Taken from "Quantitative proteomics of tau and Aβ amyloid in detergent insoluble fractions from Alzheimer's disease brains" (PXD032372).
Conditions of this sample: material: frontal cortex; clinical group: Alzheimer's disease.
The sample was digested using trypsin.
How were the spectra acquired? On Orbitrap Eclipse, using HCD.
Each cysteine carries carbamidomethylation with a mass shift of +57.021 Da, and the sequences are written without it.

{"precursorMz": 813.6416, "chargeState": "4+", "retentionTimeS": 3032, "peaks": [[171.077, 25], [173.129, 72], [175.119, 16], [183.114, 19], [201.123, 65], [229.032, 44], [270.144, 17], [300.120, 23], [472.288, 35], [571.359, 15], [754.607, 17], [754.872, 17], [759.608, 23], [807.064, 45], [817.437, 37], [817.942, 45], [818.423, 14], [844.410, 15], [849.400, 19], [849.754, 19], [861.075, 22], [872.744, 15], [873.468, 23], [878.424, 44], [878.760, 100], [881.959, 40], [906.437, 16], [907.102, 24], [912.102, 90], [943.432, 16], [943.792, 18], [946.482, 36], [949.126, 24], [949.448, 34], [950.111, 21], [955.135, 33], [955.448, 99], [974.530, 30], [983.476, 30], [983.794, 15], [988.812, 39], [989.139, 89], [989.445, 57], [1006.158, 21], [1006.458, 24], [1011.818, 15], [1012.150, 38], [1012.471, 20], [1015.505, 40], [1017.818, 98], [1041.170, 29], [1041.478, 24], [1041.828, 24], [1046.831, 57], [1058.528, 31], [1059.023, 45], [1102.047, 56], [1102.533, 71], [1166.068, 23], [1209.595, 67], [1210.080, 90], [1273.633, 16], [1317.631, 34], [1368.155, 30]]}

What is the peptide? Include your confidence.
  LSSTETSQSQSSHEEFRQEVTGSSAVSPIR (99%)

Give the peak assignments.
a2 173.129; y1 175.119; b2-H2O 183.114; b2 201.123; b3-H2O 270.144; y4 472.288; y5 571.359; y15++ 817.437; y15++ isotope 817.942; y23+++ 849.400; y9 873.468; y24+++ 878.424; y24+++ isotope 878.760; y16++ 881.959; y25+++ 912.102; y17++ 946.482; y26+++ 955.135; y10 974.530; y27+++ 988.812; y27+++ isotope 989.139; y28+++ 1017.818; y29+++ 1046.831; y19++ 1058.528; y19++ isotope 1059.023; y20++ 1102.047; y21++ 1166.068; y22++ 1209.595; y23++ 1273.633